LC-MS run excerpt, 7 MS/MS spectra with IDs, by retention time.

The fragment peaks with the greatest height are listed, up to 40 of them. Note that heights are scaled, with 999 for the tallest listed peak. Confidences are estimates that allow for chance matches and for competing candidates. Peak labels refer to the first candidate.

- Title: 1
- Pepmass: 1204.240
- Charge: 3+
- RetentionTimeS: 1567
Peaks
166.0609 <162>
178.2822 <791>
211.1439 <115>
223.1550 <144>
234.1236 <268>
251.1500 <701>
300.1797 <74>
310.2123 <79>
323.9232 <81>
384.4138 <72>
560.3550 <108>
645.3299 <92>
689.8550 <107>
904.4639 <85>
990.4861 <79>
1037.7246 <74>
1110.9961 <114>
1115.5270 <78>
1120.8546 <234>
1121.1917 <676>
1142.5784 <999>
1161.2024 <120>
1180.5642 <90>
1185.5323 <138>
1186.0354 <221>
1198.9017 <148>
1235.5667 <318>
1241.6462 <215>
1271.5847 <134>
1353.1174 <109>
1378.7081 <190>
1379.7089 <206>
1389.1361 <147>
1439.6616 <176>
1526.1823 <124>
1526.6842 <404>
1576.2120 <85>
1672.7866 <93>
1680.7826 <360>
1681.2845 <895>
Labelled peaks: 645.3299 = y6; 1142.5784 = y11; 1241.6462 = y12 +V; 1378.7081 = y13 +H; 689.8550 = y13^2; 904.4639 = y17^2; 990.4861 = y19^2 +GD; 1271.5847 = y24^2; 1353.1174 = y25^2 +Y; 1526.1823 = y28^2 +C[+71.0371]TA; 1680.7826 = y31^2 +PLV; 1120.8546 = y31^3; 251.1500 = b2 +LH; 560.3550 = b5 +PLV; 1185.5323 = b21^2; 223.1550 = a2; 310.2123 = internal PLV; 1121.1917 = y31^3 13C; 1186.0354 = b21^2 13C; 1379.7089 = y13 13C; 1526.6842 = y28^2 13C; 1681.2845 = y31^2 13C
Peptide: LHPLVC[+71.0371]TAYNADFDGDQMAVHVPLSAEAQAEAR (prob. 90%)
Organism: Bacillus subtilis

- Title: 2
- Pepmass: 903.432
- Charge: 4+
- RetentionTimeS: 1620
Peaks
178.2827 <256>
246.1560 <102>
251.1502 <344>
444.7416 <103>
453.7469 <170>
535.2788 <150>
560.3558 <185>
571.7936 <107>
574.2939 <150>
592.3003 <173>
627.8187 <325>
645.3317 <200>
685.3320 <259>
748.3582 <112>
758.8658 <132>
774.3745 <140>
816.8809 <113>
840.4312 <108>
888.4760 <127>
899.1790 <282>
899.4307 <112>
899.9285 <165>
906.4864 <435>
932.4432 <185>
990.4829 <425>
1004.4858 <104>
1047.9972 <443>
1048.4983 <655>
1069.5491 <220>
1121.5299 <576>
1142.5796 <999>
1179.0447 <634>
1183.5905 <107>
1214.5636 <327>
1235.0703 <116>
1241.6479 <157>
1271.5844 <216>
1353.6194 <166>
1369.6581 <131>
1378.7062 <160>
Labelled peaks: 246.1560 = y2 +AR; 574.2939 = y5 +QAE; 645.3317 = y6 +A; 774.3745 = y7 +E; 932.4432 = y9 +SA; 1142.5796 = y11 +PL; 571.7936 = y11^2; 1241.6479 = y12 +V; 1378.7062 = y13 +H; 840.4312 = y16^2 +MAV; 990.4829 = y19^2 +GDQ; 1047.9972 = y20^2 +D; 1121.5299 = y21^2 +F; 1179.0447 = y22^2 +D; 1214.5636 = y23^2 +A; 1271.5844 = y24^2 +N; 251.1502 = b2 +LH; 560.3558 = b5 +PLV; 906.4864 = b8 +C[+71.0371]TA; 453.7469 = b8^2; 1069.5491 = b9 +Y; 535.2788 = b9^2; 1183.5905 = b10 +N; 592.3003 = b10^2; 627.8187 = b11^2 +A; 1369.6581 = b12 +D; 685.3320 = b12^2; 758.8658 = b13^2 +F; 1235.0703 = b22^2; 888.4760 = b8-H2O; 444.7416 = b8-H2O^2; 899.1790 = prec-NH3^4; 899.4307 = prec-NH3^4 13C; 1048.4983 = y20^2 13C
Peptide: LHPLVC[+71.0371]TAYNADFDGDQMAVHVPLSAEAQAEAR (prob. 90%)
Organism: Bacillus subtilis

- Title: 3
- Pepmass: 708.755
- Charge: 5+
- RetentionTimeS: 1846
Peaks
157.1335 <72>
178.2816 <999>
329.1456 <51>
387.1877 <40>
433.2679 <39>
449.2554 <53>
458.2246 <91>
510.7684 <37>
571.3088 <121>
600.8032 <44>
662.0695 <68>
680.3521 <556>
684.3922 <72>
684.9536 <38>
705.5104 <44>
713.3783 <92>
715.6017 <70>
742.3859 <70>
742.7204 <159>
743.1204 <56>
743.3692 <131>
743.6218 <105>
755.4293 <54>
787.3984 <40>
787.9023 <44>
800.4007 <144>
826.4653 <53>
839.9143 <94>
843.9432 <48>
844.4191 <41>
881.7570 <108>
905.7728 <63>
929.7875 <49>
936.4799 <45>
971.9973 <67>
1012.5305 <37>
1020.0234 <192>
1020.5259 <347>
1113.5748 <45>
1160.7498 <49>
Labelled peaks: 1020.0234 = y20^2; 680.3521 = y20^3; 713.3783 = y21^3 +V; 742.3859 = y22^3 +S; 800.4007 = y23^3 +C[+71.0371]; 881.7570 = y25^3 +DE; 387.1877 = b4; 458.2246 = b5 +A; 571.3088 = b6 +I; 684.3922 = b7 +I; 755.4293 = b8 +A; 826.4653 = b9 +A; 1012.5305 = b11 +AD; 157.1335 = a2; 329.1456 = internal AAAD; 742.7204 = y22^3 13C; 1020.5259 = y20^2 13C
Peptide: ALDSAIIAAADEC[+71.0371]SVPAGGALAVDRHEFAASVTNR (prob. 90%)
Organism: Bacillus subtilis

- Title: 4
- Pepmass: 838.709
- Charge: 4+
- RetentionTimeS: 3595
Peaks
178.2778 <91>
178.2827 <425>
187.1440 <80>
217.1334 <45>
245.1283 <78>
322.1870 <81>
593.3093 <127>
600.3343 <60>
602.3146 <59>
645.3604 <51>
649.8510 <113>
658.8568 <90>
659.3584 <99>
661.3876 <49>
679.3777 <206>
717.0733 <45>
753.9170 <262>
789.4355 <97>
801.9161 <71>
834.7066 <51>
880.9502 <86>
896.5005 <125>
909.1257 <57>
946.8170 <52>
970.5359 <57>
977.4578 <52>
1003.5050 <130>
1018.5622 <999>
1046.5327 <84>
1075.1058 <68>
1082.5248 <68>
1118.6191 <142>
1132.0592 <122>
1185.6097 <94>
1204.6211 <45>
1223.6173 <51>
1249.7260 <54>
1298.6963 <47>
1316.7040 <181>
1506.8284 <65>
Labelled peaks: 1249.7260 = y11; 1506.8284 = y14 +GEA; 753.9170 = y14^2; 789.4355 = y15^2 +A; 896.5005 = y17^2 +IT; 1018.5622 = y19^2 +PF; 679.3777 = y19^3; 1075.1058 = y20^2 +L; 717.0733 = y20^3; 1118.6191 = y21^2 +S; 600.3343 = b6; 1003.5050 = b10; 602.3146 = b12^2 +IS; 1316.7040 = b13 +L; 658.8568 = b13^2; 593.3093 = b12-H2O^2; 1298.6963 = b13-H2O; 649.8510 = b13-H2O^2; 217.1334 = internal PF-CO; 245.1283 = internal PF; 659.3584 = b13^2 13C
Peptide: KDLSGVSSTQISLPFITAGEAGPLHLELTLTR (prob. 90%)
Intensity explained: 65%; Bond coverage: 9 of 31; Organism: Bacillus subtilis

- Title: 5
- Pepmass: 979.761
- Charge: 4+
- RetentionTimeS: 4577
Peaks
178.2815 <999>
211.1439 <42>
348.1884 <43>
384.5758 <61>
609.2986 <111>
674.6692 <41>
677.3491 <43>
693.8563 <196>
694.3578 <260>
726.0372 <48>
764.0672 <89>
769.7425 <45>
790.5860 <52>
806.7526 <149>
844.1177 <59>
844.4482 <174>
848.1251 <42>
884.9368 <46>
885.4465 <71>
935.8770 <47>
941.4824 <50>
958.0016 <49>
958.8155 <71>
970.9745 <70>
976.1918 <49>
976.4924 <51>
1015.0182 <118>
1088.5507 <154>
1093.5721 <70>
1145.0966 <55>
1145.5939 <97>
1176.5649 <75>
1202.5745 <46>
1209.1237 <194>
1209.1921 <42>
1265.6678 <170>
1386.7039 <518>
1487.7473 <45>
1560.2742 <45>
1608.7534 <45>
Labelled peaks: 348.1884 = y3 +NSK; 609.2986 = y6 +GGF; 885.4465 = y8 +YL; 1176.5649 = y10 +YQ; 1386.7039 = y12 +PL; 693.8563 = y12^2; 1015.0182 = b21^2; 1088.5507 = b22^2 +F; 726.0372 = b22^3; 1145.0966 = b23^2 +L; 1209.1237 = b24^2 +Q; 1265.6678 = b25^2 +I; 844.1177 = b25^3; 694.3578 = y12^2 13C; 844.4482 = b25^3 13C; 1145.5939 = b23^2 13C
Peptide: GKLGANAILGVSM[+15.9949]AC[+71.0371]ARAAADFLQIPLYQYLGGFNSK (prob. 90%)
Organism: Bacillus subtilis

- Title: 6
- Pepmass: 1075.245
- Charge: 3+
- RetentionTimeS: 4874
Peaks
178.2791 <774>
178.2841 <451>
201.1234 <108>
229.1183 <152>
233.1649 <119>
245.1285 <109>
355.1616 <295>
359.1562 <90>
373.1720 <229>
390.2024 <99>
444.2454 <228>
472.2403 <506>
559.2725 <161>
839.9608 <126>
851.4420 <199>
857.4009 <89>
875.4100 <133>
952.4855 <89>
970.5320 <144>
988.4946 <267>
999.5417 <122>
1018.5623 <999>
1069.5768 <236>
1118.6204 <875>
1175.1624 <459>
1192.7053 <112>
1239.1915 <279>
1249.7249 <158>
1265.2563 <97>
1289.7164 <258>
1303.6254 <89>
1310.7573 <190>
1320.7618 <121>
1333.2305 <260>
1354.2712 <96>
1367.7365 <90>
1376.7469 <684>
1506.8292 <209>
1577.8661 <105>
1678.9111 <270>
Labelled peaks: 1192.7053 = y10; 1249.7249 = y11 +G; 1320.7618 = y12 +A; 1506.8292 = y14 +GE; 1577.8661 = y15 +A; 1678.9111 = y16 +T; 839.9608 = y16^2; 1018.5623 = y19^2 +PFI; 1118.6204 = y21^2 +SL; 1175.1624 = y22^2 +I; 1239.1915 = y23^2 +Q; 1289.7164 = y24^2 +T; 1333.2305 = y25^2 +S; 1376.7469 = y26^2 +S; 229.1183 = b2 +DL; 373.1720 = b4 +SG; 472.2403 = b5 +V; 559.2725 = b6 +S; 875.4100 = b9 +STQ; 988.4946 = b10 +I; 355.1616 = b4-H2O; 857.4009 = b9-H2O; 201.1234 = a2; 444.2454 = a5; 1069.5768 = prec-NH3^3; 245.1285 = internal PF; 359.1562 = internal TAGE
Peptide: DLSGVSSTQISLPFITAGEAGPLHLELTLTR (prob. 99%)
Intensity explained: 75%; Bond coverage: 15 of 30; Organism: Bacillus subtilis

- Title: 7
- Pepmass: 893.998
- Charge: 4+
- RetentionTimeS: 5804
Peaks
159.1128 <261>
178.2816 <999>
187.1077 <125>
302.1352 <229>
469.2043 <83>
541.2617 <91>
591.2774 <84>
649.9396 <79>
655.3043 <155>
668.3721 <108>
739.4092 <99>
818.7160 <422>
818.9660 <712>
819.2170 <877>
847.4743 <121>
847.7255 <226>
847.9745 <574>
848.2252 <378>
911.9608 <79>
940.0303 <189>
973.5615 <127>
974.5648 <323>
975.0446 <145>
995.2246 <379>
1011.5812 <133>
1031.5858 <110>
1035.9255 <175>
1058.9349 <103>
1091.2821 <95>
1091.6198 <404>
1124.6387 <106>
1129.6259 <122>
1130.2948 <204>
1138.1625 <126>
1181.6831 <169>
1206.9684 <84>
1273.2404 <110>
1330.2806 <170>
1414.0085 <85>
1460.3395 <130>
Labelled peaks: 668.3721 = y6; 739.4092 = y7 +A; 975.0446 = y19^2; 1031.5858 = y20^2 +L; 1273.2404 = y25^2; 973.5615 = y28^3 +PYL; 1011.5812 = y29^3 +N; 1058.9349 = y31^3 +AA; 1091.2821 = y32^3 +P; 818.7160 = y32^4; 1129.6259 = y33^3 +D; 847.4743 = y33^4; 187.1077 = b2 +SV; 302.1352 = b3 +D; 541.2617 = b6 +PAA; 655.3043 = b7 +N; 1091.6198 = y10-H2O; 159.1128 = a2; 818.9660 = y32^4 13C; 819.2170 = y32^4 13C2; 847.7255 = y33^4 13C; 847.9745 = y33^4 13C2; 848.2252 = y33^4 13C3
Peptide: SVDPAANPYLALSVLLAAGLDGIKNKLEAPAPIDR (prob. 90%)
Intensity explained: 62%; Bond coverage: 10 of 34; Organism: Bacillus subtilis

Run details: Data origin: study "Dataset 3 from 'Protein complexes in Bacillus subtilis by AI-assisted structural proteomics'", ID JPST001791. Taxonomy: Bacillus subtilis subsp. subtilis str. 168. Conditions of this sample: strain: 168; material: cells, soluble proteome; treatment: in-cell crosslinking with DSSO; extract: crosslinked peptides enriched by cation exchange and size exclusion chromatography. The proteins were cleaved with trypsin. Data acquired on Orbitrap Fusion Lumos.